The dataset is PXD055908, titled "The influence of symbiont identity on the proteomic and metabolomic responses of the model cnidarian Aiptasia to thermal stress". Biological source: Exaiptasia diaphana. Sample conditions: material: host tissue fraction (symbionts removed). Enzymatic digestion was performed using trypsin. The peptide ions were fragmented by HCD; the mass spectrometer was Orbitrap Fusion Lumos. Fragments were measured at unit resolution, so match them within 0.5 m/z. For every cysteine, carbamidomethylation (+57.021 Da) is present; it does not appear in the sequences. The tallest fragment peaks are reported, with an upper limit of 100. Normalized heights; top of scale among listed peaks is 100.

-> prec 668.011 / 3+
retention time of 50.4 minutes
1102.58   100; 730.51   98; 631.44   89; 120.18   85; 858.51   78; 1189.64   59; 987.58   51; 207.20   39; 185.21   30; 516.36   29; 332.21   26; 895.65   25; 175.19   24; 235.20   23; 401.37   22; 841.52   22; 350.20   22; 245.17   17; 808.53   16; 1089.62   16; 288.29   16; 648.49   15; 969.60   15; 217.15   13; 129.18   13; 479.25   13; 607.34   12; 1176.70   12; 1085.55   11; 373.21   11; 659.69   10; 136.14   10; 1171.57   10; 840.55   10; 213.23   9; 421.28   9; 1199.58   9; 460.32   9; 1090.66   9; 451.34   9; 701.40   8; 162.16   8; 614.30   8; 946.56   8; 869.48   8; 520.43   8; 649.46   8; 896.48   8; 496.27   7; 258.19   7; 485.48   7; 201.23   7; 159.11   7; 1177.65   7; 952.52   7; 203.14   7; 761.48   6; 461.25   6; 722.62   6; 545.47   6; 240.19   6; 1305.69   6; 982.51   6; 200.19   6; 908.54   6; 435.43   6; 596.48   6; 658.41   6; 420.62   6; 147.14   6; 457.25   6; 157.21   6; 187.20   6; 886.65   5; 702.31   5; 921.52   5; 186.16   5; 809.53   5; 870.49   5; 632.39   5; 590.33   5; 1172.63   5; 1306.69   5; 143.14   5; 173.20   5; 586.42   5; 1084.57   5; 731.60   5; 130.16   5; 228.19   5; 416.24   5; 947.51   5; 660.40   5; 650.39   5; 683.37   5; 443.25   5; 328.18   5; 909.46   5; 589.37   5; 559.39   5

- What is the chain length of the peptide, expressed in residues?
  The peptide is 17 residues long.

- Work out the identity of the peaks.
  631.44 y5-NH3 | 120.18 imm. F | 185.21 a2 | 895.65 y15²⁺ | 175.19 y1 | 808.53 y6 | 1089.62 y9 | 648.49 y5 | 1176.70 y10 | 136.14 imm. Y | 213.23 b2 | 421.28 y3 | 1090.66 y9+i | 520.43 y4 | 649.46 y5+i | 1177.65 y10+i | 545.47 y9²⁺ | 1305.69 y11 | 457.25 b8²⁺ | 157.21 y1-H2O | 921.52 y7 | 809.53 y6+i | 632.39 y5-NH3+i | 1306.69 y11+i

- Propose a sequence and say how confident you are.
    VLPSYHESPALCQVFVR: 0.99

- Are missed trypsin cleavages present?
  The peptide contains none.

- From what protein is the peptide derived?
  MAGUK p55 subfamily member 6-like (A0A913YR33), residues 217 to 233; it is shared, with other genes numbering 1.